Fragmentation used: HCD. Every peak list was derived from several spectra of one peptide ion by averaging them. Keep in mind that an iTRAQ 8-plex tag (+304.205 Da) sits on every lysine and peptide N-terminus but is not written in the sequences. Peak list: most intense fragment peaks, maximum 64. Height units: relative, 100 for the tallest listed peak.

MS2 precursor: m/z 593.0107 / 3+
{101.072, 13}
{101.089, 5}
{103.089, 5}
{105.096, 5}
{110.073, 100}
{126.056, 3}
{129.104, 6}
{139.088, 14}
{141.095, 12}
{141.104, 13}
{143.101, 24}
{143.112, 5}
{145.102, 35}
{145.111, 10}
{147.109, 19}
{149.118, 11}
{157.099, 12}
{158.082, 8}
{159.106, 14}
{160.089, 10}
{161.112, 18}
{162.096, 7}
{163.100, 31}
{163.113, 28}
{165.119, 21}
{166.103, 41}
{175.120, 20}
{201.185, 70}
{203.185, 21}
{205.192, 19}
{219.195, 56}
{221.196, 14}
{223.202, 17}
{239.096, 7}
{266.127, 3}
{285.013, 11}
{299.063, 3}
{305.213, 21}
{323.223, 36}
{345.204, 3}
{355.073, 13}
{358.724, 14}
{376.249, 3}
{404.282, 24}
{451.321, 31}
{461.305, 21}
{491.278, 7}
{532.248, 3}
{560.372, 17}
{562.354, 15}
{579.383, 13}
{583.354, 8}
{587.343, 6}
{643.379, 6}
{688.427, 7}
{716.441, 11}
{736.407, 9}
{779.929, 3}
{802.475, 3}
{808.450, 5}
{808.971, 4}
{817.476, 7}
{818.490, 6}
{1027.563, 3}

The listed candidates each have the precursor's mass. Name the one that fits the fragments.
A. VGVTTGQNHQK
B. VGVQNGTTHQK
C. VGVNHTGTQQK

Select B (VGVQNGTTHQK).

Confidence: 0.99
Assigned peaks: {"110.07": "H immonium", "451.32": "y1", "404.28": "b1", "305.21": "whole tag", "461.31": "b2", "560.37": "b3", "562.35": "y2-NH3", "358.72": "y3(2+)", "579.38": "y2", "101.07": "Q immonium", "716.44": "y3", "688.43": "b4", "817.48": "y4", "587.34": "parent-NH3(3+)", "818.49": "y4 isotope", "802.48": "b5"}